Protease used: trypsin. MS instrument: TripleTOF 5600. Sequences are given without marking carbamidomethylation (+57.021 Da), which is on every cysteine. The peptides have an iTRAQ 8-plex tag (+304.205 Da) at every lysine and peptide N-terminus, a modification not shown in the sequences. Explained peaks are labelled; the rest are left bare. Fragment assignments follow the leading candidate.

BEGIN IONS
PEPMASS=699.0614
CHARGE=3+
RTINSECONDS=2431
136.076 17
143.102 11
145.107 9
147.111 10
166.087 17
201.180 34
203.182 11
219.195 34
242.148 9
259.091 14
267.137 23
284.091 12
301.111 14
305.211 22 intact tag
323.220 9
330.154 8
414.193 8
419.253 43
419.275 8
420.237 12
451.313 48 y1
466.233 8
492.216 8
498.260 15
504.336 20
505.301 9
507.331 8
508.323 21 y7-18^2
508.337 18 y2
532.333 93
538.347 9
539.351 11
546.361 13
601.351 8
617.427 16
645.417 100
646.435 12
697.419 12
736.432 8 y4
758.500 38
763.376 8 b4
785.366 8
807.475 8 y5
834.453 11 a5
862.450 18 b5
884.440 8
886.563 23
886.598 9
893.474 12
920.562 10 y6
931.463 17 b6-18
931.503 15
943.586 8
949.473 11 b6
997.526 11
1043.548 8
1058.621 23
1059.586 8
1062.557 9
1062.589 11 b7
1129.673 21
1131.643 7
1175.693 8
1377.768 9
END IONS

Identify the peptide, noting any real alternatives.
- TQDNVSIIIADLGK - 99%

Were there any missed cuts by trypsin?
Missed cleavages: none.